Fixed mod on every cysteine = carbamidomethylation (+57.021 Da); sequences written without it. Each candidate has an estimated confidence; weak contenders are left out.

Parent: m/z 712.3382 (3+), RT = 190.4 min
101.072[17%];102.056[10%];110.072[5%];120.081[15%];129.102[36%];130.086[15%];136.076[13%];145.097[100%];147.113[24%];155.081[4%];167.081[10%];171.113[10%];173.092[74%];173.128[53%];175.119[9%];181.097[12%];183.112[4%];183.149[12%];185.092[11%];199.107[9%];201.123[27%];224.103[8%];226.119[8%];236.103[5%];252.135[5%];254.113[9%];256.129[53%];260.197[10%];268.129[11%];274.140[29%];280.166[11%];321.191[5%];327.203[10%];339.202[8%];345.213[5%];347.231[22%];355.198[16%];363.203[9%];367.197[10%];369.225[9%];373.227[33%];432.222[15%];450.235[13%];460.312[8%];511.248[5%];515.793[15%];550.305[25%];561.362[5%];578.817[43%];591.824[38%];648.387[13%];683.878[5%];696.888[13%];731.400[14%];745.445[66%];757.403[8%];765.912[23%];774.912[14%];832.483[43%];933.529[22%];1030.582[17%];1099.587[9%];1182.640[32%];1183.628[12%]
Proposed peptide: TATVSS(ph)PLTS(ph)PTSPSTLSLK
Confidence: 0.65
Not ruled out: TATVSSPLT(ph)S(ph)PTSPSTLSLK (prob. 0.20); TATVS(ph)SPLTS(ph)PTSPSTLSLK (prob. 0.10)
Protein match: Bridging integrator 2 (BIN2, Q9UBW5); Position in protein: 268-287; Neutral mass: 2133.993 Da
Fragment assignments (best match): y1 (147.113); y2 (260.197); y3 (347.231); y4 (460.312); y5 (561.362); y6 (648.387); y7 (745.445); y7²⁺ (373.227); y8 (832.483); y9 (933.529); y10 (1030.582); y10²⁺ (515.793); b2 (173.092); b3 (274.140); y1-H2O (129.102); y1-NH3 (130.086); y11-H3PO4²⁺ (550.305); b2-H2O (155.081); b3-H2O (256.129); b4-H2O (355.198); a2 (145.097); int SP-H2O (167.081); int PT-CO (171.113); int TV-CO (173.128); int PT-H2O (181.097); int TV-H2O (183.112); int SP (185.092); int PT (199.107); int TV (201.123)

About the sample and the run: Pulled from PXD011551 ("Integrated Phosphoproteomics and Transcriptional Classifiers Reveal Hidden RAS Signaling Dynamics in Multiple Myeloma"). Sample organism: Homo sapiens. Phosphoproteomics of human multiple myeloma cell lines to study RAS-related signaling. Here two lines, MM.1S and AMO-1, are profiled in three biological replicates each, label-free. The sample: health: multiple myeloma; strain: MM.1S; extract: phosphopeptide enrichment (Fe3+-IMAC). Digest: trypsin. The spectra come from Q Exactive Plus, and fragmentation was by HCD.